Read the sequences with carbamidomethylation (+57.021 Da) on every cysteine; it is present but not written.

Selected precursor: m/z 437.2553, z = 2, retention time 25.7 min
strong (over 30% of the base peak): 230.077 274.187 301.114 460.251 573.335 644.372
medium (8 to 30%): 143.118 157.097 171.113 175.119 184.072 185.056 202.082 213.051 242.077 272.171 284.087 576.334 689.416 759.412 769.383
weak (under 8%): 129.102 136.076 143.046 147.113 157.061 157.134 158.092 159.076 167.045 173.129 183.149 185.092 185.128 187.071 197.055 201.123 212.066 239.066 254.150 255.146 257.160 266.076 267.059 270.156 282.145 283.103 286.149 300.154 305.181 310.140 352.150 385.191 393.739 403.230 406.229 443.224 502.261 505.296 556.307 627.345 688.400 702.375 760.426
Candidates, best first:
* SPIAVTGTK (prob. 90%)
Modifications: none | Molecular formula: C38H68N10O13 | Error: -0.8 ppm | Precursor neutral mass: 872.496 Da | Residues the ladder does not order: G7-T8
What each peak is: [(147.113, "y1"), (305.181, "y3"), (406.229, "y4"), (505.296, "y5"), (576.334, "y6"), (689.416, "y7"), (393.739, "y8++"), (185.092, "b2"), (129.102, "y1-H2O"), (157.097, "a2")]
Another precursor seems to contribute: NDAIGEVR, 2+, precursor 437.22. Ions: y1 175.119, b2 230.077, y2 274.187, b3 301.114, y3 403.230, y4 460.251, y5 573.335, y6 644.372

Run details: Cleavage enzyme: trypsin.